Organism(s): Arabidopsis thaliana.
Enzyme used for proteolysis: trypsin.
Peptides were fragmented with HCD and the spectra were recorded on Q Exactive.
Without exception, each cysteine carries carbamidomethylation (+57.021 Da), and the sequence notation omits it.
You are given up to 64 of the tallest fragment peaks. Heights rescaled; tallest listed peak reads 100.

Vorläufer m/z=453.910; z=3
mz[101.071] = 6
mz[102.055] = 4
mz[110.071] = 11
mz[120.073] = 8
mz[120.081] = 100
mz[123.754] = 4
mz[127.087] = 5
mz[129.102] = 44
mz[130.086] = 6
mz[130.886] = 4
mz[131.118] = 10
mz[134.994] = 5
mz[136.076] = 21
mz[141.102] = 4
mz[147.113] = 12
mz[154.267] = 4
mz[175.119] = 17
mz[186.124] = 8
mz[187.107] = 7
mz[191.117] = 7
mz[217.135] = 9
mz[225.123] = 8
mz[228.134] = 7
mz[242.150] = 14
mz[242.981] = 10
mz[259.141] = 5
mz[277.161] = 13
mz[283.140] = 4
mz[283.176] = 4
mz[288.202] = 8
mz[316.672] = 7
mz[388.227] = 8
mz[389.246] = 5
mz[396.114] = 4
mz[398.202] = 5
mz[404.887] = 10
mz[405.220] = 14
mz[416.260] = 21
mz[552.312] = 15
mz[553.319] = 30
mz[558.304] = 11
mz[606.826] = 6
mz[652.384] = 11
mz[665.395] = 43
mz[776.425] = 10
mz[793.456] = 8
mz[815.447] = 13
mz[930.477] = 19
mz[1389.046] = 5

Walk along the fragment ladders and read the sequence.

The neutral mass calculated from the precursor m/z 453.910 and charge 3+ is 1358.708 Da.

y fragments, read from the C-terminus, starting with one water and one proton (19.018):
y1 175.119: +156.101 = R
y2 288.202: +113.083 = L/I
y3 416.260: +128.058 = Q
y4 553.319: +137.059 = H
y5 652.384: +99.065 = V
y6 815.447: +163.063 = Y
y7 930.477: +115.030 = D
Intact peptide (MH+) less the final y ion: 429.24 = an open gap

Reading, N- to C-terminus: {429.24}DYVHQLR (unresolved stretches are given as masses). I and L are not distinguished.

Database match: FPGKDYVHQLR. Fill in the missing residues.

The gap of 429.24 is FPGK, calculated 429.238.
The peptide's calculated mass is 1358.710 Da.

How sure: 0.99
Explained peaks: 120.081 [F immonium] | 553.319 [y4] | 136.076 [Y immonium] | 416.260 [y3] | 930.477 [y7] | 175.119 [y1] | 405.220 [y10+++ 13C] | 242.150 [int(QL)] | 277.161 [y4++] | 815.447 [y6] | 652.384 [y5] | 110.071 [H immonium] | 558.304 [y9++] | 404.887 [y10+++] | 217.135 [a2] | 186.124 [int(GK)] | 288.202 [y2] | 606.826 [y10++] | 101.071 [Q immonium] | 398.202 [int(PGKD)] | 283.176 [int(PGK)]